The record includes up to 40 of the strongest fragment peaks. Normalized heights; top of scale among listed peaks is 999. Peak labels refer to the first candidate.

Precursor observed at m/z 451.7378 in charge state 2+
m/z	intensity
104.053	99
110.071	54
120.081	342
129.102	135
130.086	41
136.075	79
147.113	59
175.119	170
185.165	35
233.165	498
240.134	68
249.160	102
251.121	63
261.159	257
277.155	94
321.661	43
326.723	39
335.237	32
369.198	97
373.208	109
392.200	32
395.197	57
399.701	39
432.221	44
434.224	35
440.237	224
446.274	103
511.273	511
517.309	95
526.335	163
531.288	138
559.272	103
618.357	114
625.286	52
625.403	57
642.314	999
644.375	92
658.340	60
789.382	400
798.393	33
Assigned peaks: 104.053 [imm(M)] | 110.071 [imm(H)] | 120.081 [imm(F)] | 175.119 [y1] | 233.165 [a2] | 261.159 [b2] | 321.661 [y6++] | 369.198 [y3] | 392.200 [b3] | 395.197 [y7++] | 440.237 [y4] | 511.273 [y5] | 625.286 [y6-NH3] | 642.314 [y6] | 789.382 [y7]
Peptide candidates:
1. IFMAAGHR, 99%
PTMs: none | Chemical formula: C40H63N13O9S | Theoretical neutral mass: 901.4592 Da | Mass error: +2.0 ppm | Matched intensity: 67% | Cleavages seen: 6 of 7 | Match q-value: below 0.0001 | Protein match: Uncharacterized protein (Amuc_1988, B2UNT3) | Position in protein: 84-91 | Species: Akkermansia muciniphila | Order taken from the database: G6-H7

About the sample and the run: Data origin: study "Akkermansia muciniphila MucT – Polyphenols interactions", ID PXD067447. Sample organism: Akkermansia muciniphila ATCC BAA-835. Sample conditions: strain: MucT (ATCC BAA-835); material: cells; medium: basal medium; treatment: vehicle control; time: 12 h. Digestion protease: trypsin. Spectra were recorded on Orbitrap Exploris 480 using HCD fragmentation.